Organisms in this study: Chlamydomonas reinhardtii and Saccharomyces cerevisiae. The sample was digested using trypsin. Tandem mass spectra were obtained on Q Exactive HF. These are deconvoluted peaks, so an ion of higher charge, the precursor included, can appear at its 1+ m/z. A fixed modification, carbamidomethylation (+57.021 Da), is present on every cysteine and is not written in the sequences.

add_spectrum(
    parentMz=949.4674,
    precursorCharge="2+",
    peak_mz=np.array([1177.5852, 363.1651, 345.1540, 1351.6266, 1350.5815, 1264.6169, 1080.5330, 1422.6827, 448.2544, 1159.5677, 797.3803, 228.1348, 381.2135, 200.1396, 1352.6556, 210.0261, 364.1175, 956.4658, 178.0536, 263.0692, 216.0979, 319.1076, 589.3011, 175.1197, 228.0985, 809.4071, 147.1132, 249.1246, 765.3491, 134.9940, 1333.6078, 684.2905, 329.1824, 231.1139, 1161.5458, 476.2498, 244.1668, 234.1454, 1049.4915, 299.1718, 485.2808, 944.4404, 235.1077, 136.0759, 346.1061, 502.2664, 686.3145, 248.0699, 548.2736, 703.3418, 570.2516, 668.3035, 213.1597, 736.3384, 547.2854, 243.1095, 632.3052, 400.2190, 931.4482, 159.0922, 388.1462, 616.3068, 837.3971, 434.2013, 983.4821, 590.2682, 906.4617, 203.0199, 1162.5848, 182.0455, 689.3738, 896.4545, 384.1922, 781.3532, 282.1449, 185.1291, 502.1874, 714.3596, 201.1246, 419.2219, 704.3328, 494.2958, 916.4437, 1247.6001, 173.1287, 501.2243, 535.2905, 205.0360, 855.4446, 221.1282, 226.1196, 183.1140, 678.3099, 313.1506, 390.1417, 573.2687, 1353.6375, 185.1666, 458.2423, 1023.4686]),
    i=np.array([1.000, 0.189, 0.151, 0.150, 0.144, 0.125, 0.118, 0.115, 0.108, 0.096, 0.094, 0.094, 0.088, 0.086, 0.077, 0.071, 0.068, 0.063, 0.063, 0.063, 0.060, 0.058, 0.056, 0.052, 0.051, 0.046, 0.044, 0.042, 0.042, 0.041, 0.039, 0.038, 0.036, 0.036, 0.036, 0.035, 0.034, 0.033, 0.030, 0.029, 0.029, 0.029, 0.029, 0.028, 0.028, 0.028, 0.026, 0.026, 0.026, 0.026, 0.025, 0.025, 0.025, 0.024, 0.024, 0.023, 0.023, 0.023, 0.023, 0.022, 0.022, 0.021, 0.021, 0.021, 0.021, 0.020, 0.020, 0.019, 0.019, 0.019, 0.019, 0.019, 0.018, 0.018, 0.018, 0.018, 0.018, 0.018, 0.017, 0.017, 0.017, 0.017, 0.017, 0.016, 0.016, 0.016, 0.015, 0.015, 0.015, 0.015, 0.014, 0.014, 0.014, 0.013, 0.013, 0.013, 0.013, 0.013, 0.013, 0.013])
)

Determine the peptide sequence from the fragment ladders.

The precursor ion at m/z 949.4674 carries charge 2+, so its neutral mass is 1896.920 Da.

Beginning at water plus a proton (19.018), read the y ions from the C-terminus:
y1 147.1132: +128.0954 = K
y2 234.1454: +87.0322 = S
y3 381.2135: +147.0681 = F
y4 494.2958: +113.0823 = L/I
y 809.4071: +315.1113 = a gap that may be E + W (this step gives no order)
y 896.4545: +87.0474 = S
y 983.4821: +87.0276 = S
y 1080.5330: +97.0509 = P
y 1177.5852: +97.0522 = P
y 1264.6169: +87.0317 = S
y 1422.6827: +158.0658 = a gap that may be A + S, or G + T (this step gives no order)
From: last y ion; to: whole peptide (MH+); difference: 475.24 = an open gap

Start at 1.007 (a proton) and follow the b series from the N-terminus:
b2 249.1246: +248.1173 = a gap that may be F + T (this step gives no order)
b3 363.1651: +114.0405 = N
b4 476.2498: +113.0847 = L/I
b5 547.2854: +71.0356 = A

b 547.2854 plus y 1264.6169 differs from the neutral mass plus two protons by 87.03 = S

Partial sequence: {248.1173}NLASSPPSS{315.1113}LFSK. Each L may be isoleucine.

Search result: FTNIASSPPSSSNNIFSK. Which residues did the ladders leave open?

248.1173 Da is FT, whose residues add up to 248.116.
315.1113 Da is SNN, whose residues add up to 315.118.
Peptide mass: 1896.922 Da (calculated).

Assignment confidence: 99%
Assigned peaks: 147.1132 -> y1+ | 234.1454 -> y2+ | 381.2135 -> y3+ | 494.2958 -> y4+ | 809.4071 -> y7+ | 896.4545 -> y8+ | 983.4821 -> y9+ | 1080.5330 -> y10+ | 1177.5852 -> y11+ | 589.3011 -> y11++ | 1264.6169 -> y12+ | 1422.6827 -> y14+ | 249.1246 -> b2+ | 363.1651 -> b3+ | 476.2498 -> b4+ | 547.2854 -> b5+ | 1159.5677 -> y11-H2O+ | 1247.6001 -> y12-NH3+ | 231.1139 -> b2-H2O+ | 345.1540 -> b3-H2O+ | 458.2423 -> b4-H2O+ | 616.3068 -> b6-H2O+ | 703.3418 -> b7-H2O+ | 704.3328 -> b7-NH3+ | 221.1282 -> a2+ | 448.2544 -> a4+ | 185.1291 -> internal-IA | 200.1396 -> internal-NI-CO | 216.0979 -> internal-TN | 228.1348 -> internal-NI | 235.1077 -> internal-FS | 282.1449 -> internal-SPP | 299.1718 -> internal-NIA | 329.1824 -> internal-TNI | 400.2190 -> internal-TNIA | 570.2516 -> internal-PPSSSN